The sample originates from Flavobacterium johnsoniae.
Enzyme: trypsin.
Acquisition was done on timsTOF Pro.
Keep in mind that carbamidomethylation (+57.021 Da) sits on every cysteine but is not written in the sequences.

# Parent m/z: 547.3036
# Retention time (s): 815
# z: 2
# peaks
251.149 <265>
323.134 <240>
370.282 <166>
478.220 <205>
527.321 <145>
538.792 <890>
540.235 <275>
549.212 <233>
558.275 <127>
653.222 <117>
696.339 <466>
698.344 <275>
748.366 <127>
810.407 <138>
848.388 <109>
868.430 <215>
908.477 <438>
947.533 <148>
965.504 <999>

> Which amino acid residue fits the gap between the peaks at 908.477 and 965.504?
A difference of 57.027 is observed; it matches glycine (G), residue mass 57.021.

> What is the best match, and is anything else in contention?
KGVIEQTYR (almost certain)

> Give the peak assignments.
527.321: b5; 538.792: precursor-NH3 2+; 696.339: y5; 908.477: y7; 965.504: y8